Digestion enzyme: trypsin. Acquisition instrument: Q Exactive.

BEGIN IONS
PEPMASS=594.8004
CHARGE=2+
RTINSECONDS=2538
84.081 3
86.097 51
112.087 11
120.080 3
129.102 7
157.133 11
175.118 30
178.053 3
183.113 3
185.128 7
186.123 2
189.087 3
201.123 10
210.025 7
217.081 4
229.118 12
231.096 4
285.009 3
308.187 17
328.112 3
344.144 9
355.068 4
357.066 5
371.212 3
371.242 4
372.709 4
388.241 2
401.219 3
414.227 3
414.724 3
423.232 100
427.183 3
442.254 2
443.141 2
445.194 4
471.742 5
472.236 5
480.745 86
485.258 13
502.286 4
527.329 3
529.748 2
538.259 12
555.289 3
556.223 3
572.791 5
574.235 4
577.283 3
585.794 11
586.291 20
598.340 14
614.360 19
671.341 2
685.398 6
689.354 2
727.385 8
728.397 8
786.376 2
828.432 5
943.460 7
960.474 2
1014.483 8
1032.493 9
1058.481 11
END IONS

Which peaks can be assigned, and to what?
175.12 y1
388.24 y3
502.29 y4
308.19 y5(2+)
372.71 y6(2+)
423.23 y7(2+)
480.75 y8(2+)
538.26 y9(2+)
229.12 b2
344.14 b3
445.19 b4
574.24 b5
1014.48 b9
371.21 y3-17
485.26 y4-17
598.34 y5-17
727.39 y6-17
828.43 y7-17
414.23 y7-18(2+)
943.46 y8-17
471.74 y8-18(2+)
472.24 y8-17(2+)
1058.48 y9-17
529.75 y9-17(2+)
427.18 b4-18
556.22 b5-18
201.12 a2
585.79 parent-18(2+)
586.29 parent-17(2+)
189.09 internal DT-28
217.08 internal DT
231.10 internal TE
86.10 imm L/I
112.09 imm R-17

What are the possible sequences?
1. LDDTELNGRR [0.99]

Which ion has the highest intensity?
The ion at m/z 423.232 is y7(2+), corresponding to the last 7 residues (TELNGRR), charge 2+.